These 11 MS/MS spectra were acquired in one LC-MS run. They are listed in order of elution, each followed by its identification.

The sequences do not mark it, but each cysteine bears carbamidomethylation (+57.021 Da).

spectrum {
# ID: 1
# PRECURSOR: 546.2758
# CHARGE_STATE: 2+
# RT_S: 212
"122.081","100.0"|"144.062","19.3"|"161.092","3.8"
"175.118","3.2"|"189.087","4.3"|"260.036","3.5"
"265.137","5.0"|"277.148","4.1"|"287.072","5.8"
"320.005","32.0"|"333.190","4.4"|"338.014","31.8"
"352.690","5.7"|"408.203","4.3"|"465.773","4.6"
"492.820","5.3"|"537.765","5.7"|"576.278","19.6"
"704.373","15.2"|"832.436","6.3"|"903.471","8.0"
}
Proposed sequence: STAQKNESAR, 99%
PTMs: none; Calculated mass: 1090.5367 Da; Error: +0.3 ppm; Bonds covered: 6 of 9; From protein: Myosin-11 (Myh11, O08638)
Ions assigned:
mz,ion
161.092,a_2
175.118,y_1
189.087,b_2
333.190,y_3
352.690,y_6^2
408.203,y_7-NH3^2
537.765,prec-NH3^2
576.278,y_5
704.373,y_6
832.436,y_7
903.471,y_8

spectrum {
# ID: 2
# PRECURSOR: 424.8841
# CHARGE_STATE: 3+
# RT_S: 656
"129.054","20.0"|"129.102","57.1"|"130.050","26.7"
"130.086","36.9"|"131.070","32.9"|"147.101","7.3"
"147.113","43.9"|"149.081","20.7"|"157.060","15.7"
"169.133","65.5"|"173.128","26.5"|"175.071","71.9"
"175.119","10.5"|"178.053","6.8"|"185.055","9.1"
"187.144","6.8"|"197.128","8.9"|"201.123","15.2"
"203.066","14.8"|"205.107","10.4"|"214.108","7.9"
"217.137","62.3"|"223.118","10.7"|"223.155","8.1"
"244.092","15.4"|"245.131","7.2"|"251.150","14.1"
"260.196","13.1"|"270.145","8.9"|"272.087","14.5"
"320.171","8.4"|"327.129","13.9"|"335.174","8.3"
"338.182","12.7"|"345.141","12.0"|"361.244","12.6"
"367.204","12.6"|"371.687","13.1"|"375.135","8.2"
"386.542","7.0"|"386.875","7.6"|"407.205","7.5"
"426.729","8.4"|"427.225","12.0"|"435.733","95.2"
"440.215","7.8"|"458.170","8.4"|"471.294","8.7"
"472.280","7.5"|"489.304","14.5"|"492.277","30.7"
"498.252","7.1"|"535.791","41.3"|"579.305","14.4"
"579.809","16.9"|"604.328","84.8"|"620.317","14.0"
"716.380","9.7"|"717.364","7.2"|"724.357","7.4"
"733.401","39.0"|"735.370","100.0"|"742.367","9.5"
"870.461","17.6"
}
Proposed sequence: DSSLHLREGMK, 99%
PTMs: none; Calculated mass: 1271.6292 Da; Error: +1.0 ppm; Bonds covered: 9 of 10; From protein: Inositol 1,4,5-trisphosphate-gated calcium channel ITPR2 (Itpr2, Q9Z329)
Ions assigned:
mz,ion
129.102,y_1-H2O
130.086,y_1-NH3
147.113,y_1
175.071,a_2
185.055,b_2-H2O
203.066,b_2
272.087,b_3-H2O
320.171,internal SLH-H2O
335.174,y_3
338.182,internal SLH
367.204,y_6^2
386.542,y_10^3
386.875,y_10^3 isotope
426.729,y_7-H2O^2
427.225,y_7-NH3^2
435.733,y_7^2
492.277,y_8^2
498.252,b_9^2
535.791,y_9^2
579.305,y_10^2
579.809,y_10^2 isotope
620.317,y_5
716.380,y_6-NH3
733.401,y_6
870.461,y_7

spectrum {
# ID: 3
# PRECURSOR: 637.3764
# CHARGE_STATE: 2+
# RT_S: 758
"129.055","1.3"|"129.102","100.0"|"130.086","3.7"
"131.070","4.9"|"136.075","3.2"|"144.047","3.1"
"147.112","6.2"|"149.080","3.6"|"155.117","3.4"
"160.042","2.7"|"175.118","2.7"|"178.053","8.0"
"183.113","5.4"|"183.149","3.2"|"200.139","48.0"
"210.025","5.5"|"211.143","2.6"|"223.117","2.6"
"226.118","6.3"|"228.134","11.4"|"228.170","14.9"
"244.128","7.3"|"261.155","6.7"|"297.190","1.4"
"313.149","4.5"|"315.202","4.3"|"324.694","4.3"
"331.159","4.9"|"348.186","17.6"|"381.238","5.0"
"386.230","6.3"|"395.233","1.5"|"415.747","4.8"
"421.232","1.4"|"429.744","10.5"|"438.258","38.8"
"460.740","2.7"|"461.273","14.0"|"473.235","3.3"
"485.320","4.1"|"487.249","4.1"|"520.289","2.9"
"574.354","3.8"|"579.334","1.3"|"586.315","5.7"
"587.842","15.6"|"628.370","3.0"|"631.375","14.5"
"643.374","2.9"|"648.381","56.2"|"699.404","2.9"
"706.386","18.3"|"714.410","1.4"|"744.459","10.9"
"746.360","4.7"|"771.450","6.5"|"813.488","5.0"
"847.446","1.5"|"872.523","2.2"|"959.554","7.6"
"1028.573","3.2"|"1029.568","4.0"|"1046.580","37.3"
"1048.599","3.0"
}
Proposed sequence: VKSSQLGIISNK, 99%
PTMs: none; Calculated mass: 1272.7402 Da; Error: -1.5 ppm; Bonds covered: 11 of 11; From protein: Nonsense-mediated mRNA decay factor SMG7 (Smg7, Q5RJH6)
Ions assigned:
mz,ion
129.102,y_1-H2O
130.086,y_1-NH3
147.112,y_1
211.143,b_2-NH3
228.170,b_2
244.128,y_2-NH3
261.155,y_2
297.190,b_3-H2O
315.202,b_3
331.159,y_3-NH3
348.186,y_3
461.273,y_4
574.354,y_5
579.334,y_11-NH3^2
587.842,y_11^2
628.370,prec-H2O^2
631.375,y_6
643.374,b_6
744.459,y_7
813.488,b_8
872.523,y_8
959.554,y_9
1028.573,y_10-H2O
1029.568,y_10-H2O isotope
1046.580,y_10

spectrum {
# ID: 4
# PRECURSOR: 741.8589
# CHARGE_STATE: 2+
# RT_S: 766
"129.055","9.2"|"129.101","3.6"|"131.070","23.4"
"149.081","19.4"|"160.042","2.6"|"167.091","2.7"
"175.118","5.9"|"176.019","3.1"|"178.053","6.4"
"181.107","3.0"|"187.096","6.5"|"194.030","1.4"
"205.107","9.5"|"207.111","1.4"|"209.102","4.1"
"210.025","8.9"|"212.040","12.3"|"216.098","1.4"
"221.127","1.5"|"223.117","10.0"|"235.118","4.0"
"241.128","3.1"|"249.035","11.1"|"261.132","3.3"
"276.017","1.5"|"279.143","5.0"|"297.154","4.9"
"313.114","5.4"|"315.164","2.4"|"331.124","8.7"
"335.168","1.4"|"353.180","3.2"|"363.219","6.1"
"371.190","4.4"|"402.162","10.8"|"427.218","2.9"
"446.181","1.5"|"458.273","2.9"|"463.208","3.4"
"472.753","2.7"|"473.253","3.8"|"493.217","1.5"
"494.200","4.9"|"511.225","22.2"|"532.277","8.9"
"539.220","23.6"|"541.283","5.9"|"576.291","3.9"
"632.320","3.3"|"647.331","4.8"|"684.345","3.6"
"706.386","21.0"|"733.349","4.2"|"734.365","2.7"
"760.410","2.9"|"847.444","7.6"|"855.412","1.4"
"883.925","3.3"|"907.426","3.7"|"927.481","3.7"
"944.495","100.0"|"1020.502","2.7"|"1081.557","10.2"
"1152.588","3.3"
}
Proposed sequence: DSQAHPSLAICQR, 99%
PTMs: only the fixed ones; Calculated mass: 1481.7045 Da; Error: -0.9 ppm; Bonds covered: 10 of 12; From protein: RIKEN cDNA 4930407I10 gene (4930407I10Rik, D3Z5T8)
Ions assigned:
mz,ion
175.118,y_1
181.107,internal AH-CO
209.102,internal AH
216.098,internal SQ
235.118,internal HP
313.114,b_3-H2O
331.124,b_3
402.162,b_4
446.181,y_3-NH3
463.208,y_3
472.753,y_8^2
511.225,a_5
532.277,y_9-H2O^2
539.220,b_5
541.283,y_9^2
576.291,y_4
632.320,y_11-NH3^2
647.331,y_5
684.345,y_12^2
733.349,prec-NH3^2
760.410,y_6
847.444,y_7
907.426,b_9
944.495,y_8
1020.502,b_10
1081.557,y_9
1152.588,y_10

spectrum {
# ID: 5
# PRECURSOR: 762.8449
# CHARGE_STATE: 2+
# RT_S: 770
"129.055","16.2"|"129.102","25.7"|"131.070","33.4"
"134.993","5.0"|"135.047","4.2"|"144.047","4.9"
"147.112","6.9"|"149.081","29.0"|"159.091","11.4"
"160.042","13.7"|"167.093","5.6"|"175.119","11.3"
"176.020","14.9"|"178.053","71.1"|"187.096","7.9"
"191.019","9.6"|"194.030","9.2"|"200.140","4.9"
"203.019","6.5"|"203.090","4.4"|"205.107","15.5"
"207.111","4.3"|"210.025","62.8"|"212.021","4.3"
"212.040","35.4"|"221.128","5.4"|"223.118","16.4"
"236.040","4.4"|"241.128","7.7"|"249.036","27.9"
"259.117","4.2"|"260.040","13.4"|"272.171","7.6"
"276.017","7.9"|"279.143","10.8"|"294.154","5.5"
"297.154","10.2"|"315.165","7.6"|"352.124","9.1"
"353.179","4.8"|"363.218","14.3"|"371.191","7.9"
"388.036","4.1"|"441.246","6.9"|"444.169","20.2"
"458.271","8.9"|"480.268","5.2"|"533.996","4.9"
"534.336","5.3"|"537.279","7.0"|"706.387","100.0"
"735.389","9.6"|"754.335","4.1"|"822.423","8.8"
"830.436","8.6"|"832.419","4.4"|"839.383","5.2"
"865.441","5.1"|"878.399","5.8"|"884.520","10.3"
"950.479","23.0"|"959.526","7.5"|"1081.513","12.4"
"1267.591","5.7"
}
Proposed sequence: CPWMGASPTHQPR, 90%
PTMs: only the fixed ones; Calculated mass: 1523.6762 Da; Error: -0.6 ppm; Bonds covered: 7 of 12; From protein: Predicted gene, 56924 (Gm56924, A0A8V5KY98)
Ions assigned:
mz,ion
159.091,W immonium
175.119,y_1
272.171,y_2
444.169,b_3
735.389,y_6
754.335,prec-NH3^2
822.423,y_7
950.479,y_9
1081.513,y_10
1267.591,y_11

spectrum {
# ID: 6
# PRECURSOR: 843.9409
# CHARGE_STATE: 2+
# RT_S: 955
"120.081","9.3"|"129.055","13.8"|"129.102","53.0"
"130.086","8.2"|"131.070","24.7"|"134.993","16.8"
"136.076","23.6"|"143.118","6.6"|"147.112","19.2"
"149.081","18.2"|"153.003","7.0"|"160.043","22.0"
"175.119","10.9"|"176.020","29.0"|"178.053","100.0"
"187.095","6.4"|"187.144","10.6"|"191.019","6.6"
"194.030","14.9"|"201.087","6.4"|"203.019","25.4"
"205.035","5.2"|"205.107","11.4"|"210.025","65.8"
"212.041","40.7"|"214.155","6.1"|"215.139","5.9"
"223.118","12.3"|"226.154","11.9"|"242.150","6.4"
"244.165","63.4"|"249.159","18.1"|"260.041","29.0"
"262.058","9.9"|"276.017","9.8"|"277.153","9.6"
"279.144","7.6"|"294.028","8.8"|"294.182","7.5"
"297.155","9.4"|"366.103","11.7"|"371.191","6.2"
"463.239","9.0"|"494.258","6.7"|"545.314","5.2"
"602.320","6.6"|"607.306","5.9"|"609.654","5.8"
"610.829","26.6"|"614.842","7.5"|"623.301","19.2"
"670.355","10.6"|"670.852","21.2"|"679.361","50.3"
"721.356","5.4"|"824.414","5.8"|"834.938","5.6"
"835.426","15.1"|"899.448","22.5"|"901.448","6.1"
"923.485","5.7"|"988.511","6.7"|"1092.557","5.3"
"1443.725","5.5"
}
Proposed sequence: QLAEEKAAVSDAMVPK, 90%
PTMs: none; Calculated mass: 1685.8658 Da; Error: +0.8 ppm; Bonds covered: 6 of 15; From protein: Ankycorbin (Rai14, Q9EP71)
Ions assigned:
mz,ion
129.102,y_1-H2O
130.086,y_1-NH3
147.112,y_1
214.155,a_2
226.154,y_2-H2O
242.150,b_2
244.165,y_2
545.314,y_5
607.306,b_12^2
824.414,b_8-NH3
834.938,prec-H2O^2
835.426,prec-NH3^2
923.485,b_9-NH3
988.511,y_10
1443.725,b_14

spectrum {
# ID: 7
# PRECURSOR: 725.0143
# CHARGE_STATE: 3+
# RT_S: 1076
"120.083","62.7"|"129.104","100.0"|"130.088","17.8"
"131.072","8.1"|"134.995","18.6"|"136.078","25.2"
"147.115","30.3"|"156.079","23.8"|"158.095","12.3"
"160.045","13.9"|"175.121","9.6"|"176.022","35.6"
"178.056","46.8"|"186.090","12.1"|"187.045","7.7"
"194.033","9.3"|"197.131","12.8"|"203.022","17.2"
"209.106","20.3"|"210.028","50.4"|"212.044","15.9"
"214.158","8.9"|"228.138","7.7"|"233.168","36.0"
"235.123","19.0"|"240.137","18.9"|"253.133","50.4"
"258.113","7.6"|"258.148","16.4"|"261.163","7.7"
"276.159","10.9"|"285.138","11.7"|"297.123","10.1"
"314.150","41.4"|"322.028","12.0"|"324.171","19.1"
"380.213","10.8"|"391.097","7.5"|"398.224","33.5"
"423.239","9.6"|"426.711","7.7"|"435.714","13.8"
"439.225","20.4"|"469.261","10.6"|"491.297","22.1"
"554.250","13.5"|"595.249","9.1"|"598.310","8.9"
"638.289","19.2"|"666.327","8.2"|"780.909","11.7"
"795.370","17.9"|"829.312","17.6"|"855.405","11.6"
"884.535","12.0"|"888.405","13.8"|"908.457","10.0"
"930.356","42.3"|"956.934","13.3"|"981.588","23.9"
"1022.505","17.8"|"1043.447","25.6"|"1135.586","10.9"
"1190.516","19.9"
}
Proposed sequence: LFHAEQEKFLTCDDYEK, 90%
PTMs: only the fixed ones; Calculated mass: 2171.9834 Da; Error: +17.3 ppm; Bonds covered: 13 of 16; From protein: Inositol 1,4,5-trisphosphate-gated calcium channel ITPR2 (Itpr2, Q9Z329)
Ions assigned:
mz,ion
120.083,F immonium
129.104,y_1-H2O
130.088,y_1-NH3
136.078,Y immonium
147.115,y_1
233.168,a_2
258.148,y_2-H2O
261.163,b_2
276.159,y_2
380.213,b_3-H2O
391.097,internal CDD
398.224,b_3
439.225,y_3
469.261,b_4
554.250,y_4
598.310,b_5
638.289,y_15^3
829.312,y_6
855.405,b_7
888.405,y_14^2
930.356,y_7
956.934,y_15^2
1043.447,y_8
1190.516,y_9
Another precursor seems to contribute: NAQLNIEQDVAPH/2 at m/z 724.87, with y_1 156.079, b_2 186.090, y_2 253.133, b_3 314.150, y_3 324.171, y_4 423.239, y_6 666.327, y_7 795.370, y_8 908.457, y_9 1022.505, y_10 1135.586

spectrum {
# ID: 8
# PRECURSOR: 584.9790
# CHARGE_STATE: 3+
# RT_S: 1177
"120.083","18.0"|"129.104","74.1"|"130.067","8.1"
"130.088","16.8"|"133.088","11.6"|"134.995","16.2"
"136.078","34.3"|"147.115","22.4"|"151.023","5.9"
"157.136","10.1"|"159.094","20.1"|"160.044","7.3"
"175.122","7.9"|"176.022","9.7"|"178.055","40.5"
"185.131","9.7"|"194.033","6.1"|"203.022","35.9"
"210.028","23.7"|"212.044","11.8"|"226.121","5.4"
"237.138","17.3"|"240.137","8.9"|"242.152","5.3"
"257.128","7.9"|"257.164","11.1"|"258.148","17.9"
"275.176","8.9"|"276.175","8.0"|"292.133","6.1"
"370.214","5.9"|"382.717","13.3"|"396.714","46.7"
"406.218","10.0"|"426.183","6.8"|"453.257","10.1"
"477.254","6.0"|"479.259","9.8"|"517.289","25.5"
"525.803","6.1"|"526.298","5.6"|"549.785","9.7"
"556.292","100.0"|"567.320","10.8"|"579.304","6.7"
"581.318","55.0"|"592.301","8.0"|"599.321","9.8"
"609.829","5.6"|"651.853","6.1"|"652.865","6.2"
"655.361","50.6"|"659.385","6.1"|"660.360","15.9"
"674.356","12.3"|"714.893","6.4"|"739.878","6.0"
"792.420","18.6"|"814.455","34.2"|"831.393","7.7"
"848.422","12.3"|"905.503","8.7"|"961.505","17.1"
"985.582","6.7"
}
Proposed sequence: NRGLDVHIQQWMQK, 90%
PTMs: none; Calculated mass: 1751.8890 Da; Error: +14.9 ppm; Bonds covered: 9 of 13; From protein: RIKEN cDNA 4930407I10 gene (4930407I10Rik, D3Z5T8)
Ions assigned:
mz,ion
129.104,y_1-H2O
130.088,y_1-NH3
147.115,y_1
159.094,W immonium
237.138,internal VH
242.152,internal IQ
257.128,internal QQ
257.164,y_2-H2O
258.148,y_2-NH3
275.176,y_2
370.214,internal IQQ
396.714,b_7^2
406.218,y_3
453.257,b_8^2
517.289,b_9^2
549.785,y_8^2
556.292,b_5
579.304,prec-NH3^3
581.318,b_10^2
592.301,y_4
599.321,y_9^2
655.361,b_6
674.356,b_11^2
739.878,b_12^2
792.420,b_7
831.393,y_6-NH3
848.422,y_6
905.503,b_8
961.505,y_7

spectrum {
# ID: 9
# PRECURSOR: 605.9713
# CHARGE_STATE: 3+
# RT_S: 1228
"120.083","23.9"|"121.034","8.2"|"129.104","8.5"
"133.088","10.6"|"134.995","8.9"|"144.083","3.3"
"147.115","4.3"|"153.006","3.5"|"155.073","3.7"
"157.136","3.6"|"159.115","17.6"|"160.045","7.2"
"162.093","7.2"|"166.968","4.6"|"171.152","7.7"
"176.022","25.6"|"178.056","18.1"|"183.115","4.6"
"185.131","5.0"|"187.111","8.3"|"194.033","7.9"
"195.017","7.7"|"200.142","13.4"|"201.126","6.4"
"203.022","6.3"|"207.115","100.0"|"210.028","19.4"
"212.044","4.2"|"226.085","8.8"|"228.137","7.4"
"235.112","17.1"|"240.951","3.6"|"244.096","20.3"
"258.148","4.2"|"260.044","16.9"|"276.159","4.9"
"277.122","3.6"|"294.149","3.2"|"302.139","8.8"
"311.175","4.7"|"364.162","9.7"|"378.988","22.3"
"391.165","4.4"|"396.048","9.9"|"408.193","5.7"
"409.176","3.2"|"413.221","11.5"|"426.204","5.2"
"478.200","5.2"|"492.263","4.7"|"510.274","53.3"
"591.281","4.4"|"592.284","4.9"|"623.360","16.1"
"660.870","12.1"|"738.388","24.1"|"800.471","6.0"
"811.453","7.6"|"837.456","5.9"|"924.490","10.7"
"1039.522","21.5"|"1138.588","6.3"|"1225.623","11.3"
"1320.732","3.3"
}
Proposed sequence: SFENISVDSVDLPHEK, 90%
PTMs: none; Calculated mass: 1814.8687 Da; Error: +12.9 ppm; Bonds covered: 13 of 15; From protein: Rho GTPase-activating protein 29 (Arhgap29, Q8CGF1)
Ions assigned:
mz,ion
120.083,F immonium
129.104,y_1-H2O
147.115,y_1
159.115,internal SV-CO
183.115,internal IS-H2O
187.111,internal SV
200.142,internal NI-CO
201.126,internal IS
207.115,a_2
226.085,internal EN-H2O
228.137,internal NI
235.112,b_2
244.096,internal EN
258.148,y_2-H2O
276.159,y_2
277.122,internal FE
302.139,internal SVD
391.165,internal FEN
413.221,y_3
478.200,b_4
492.263,y_4-H2O
510.274,y_4
591.281,b_5
623.360,y_5
738.388,y_6
837.456,y_7
924.490,y_8
1039.522,y_9
1138.588,y_10
1225.623,y_11

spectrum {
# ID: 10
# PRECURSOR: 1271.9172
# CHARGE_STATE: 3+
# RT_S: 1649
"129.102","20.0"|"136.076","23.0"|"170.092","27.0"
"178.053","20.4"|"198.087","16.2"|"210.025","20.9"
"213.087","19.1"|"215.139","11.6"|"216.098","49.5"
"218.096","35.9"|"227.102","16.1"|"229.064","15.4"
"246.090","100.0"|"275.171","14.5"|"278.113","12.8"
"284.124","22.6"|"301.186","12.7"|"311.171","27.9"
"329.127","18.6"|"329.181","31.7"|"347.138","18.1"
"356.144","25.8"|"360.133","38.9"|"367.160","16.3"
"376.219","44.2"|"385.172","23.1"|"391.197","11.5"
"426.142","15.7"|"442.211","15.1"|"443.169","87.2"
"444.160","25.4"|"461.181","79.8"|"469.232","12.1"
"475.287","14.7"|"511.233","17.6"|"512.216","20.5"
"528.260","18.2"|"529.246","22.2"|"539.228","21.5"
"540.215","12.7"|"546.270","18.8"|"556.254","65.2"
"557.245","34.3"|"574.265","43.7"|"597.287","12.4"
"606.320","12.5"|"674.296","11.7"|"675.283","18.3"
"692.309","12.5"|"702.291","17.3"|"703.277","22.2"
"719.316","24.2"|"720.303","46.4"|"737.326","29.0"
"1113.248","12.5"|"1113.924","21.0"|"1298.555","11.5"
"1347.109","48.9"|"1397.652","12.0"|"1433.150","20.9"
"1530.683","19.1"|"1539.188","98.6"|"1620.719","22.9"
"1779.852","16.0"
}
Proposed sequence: NMNTLYPDATPEELQAMDNVCIICREEMVTGAK, 90%
PTMs: only the fixed ones; Calculated mass: 3812.7188 Da; Error: +2.9 ppm; Bonds covered: 11 of 32; From protein: E3 ubiquitin-protein ligase synoviolin (Syvn1, A0A0R4J1R1)
Ions assigned:
mz,ion
129.102,y_1-H2O
136.076,Y immonium
198.087,internal NT-H2O
213.087,internal PD
215.139,internal TL
216.098,internal NT
218.096,a_2
227.102,internal PE
229.064,b_2-NH3
246.090,b_2
275.171,y_3
284.124,internal PDA
311.171,internal NTL-H2O
329.127,internal MNT-H2O
329.181,internal NTL
347.138,internal MNT
356.144,internal PEE
360.133,b_3
376.219,y_4
385.172,internal PDAT
443.169,b_4-H2O
461.181,b_4
469.232,internal PEEL
475.287,y_5
546.270,a_5
556.254,b_5-H2O
574.265,b_5
597.287,internal PEELQ
719.316,b_6-H2O
720.303,b_6-NH3
737.326,b_6
1347.109,y_23^2
1397.652,y_24^2
1530.683,y_27-NH3^2
1779.852,y_15

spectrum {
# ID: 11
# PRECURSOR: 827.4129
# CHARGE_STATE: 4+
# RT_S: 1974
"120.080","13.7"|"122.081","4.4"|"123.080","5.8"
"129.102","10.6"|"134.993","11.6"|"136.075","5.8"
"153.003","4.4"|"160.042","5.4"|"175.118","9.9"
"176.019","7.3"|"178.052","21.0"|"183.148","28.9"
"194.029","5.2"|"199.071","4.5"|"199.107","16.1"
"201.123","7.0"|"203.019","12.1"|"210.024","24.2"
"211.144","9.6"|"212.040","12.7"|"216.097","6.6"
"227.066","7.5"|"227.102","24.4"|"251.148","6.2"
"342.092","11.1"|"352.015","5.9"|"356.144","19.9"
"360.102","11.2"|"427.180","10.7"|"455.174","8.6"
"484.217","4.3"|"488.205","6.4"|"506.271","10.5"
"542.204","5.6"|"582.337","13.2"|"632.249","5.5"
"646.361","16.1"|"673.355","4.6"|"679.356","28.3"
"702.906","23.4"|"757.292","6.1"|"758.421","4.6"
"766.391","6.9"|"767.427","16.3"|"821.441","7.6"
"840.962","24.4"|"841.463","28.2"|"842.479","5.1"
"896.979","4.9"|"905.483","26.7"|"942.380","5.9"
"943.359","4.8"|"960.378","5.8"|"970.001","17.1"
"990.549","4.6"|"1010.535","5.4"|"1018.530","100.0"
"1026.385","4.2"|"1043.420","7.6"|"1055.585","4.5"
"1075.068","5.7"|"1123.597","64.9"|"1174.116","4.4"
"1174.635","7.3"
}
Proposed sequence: EDDLSNTNATPLPEEFELQGFLALRPSFR, 99%
PTMs: none; Calculated mass: 3305.6204 Da; Error: +0.6 ppm; Bonds covered: 15 of 28; From protein: Nonsense-mediated mRNA decay factor SMG7 (Smg7, Q5RJH6)
Ions assigned:
mz,ion
120.080,F immonium
175.118,y_1
183.148,internal PL-CO
199.107,internal TP
201.123,internal LS
211.144,internal PL
216.097,internal NT
227.066,b_2-H2O
227.102,internal PE
342.092,b_3-H2O
356.144,internal PEE
360.102,b_3
455.174,b_4-H2O
506.271,y_4
542.204,b_5-H2O
582.337,y_10^2
632.249,internal PEEFE
646.361,y_11^2
679.356,y_17^3
702.906,y_12^2
757.292,b_7-H2O
758.421,y_6-NH3
766.391,y_27^4
767.427,y_13^2
840.962,y_14^2
841.463,y_14^2 isotope
905.483,y_15^2
942.380,b_9-H2O
943.359,b_9-NH3
960.378,b_9
970.001,y_16^2
1018.530,y_17^2
1043.420,b_10-H2O
1075.068,y_18^2
1123.597,y_19^2
1174.116,y_20^2

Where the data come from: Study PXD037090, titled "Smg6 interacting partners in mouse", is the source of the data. Source organism: Mus musculus. Adult mouse testis lysate in nondenaturing buffer; IP with anti-SMG6, anti-SMG7 or rabbit IgG on Dynabeads Protein G; washed; nanoLC (C18, 30 min gradient) Orbitrap MS with HCD data-dependent acquisition. Conditions of this sample: material: testis lysate; treatment: immunoprecipitation with anti-SMG7. Proteins were digested with trypsin. The measurements used LTQ Orbitrap Elite as the mass spectrometer and HCD for fragmentation.